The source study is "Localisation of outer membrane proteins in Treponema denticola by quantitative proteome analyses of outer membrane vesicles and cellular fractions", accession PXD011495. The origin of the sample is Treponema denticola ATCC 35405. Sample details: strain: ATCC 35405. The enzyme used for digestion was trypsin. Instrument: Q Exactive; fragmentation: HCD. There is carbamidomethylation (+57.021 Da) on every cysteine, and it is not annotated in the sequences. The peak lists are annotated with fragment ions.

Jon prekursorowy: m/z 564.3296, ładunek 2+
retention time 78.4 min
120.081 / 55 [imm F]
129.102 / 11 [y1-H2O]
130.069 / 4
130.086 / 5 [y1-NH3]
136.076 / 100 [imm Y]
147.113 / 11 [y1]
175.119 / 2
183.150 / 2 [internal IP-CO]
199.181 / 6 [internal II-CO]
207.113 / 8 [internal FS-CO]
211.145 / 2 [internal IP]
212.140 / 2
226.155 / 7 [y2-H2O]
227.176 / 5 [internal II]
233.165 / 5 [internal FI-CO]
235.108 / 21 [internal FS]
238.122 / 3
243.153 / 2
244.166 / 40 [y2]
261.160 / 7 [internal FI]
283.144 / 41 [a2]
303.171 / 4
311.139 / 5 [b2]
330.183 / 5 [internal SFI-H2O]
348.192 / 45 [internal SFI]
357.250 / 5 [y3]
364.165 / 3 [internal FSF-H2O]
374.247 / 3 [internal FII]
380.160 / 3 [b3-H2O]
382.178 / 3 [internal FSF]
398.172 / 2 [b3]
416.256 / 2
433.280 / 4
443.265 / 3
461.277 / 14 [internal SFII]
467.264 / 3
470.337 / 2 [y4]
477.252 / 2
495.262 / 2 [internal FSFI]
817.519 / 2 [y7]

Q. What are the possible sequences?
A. YFSFIIIPK 99%

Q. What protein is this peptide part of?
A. Membrane protein insertase YidC (yidC, Q73JM1), residues 272 to 280.

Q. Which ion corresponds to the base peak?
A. You are looking at imm Y at m/z 136.076, which corresponds to the immonium ion of tyrosine.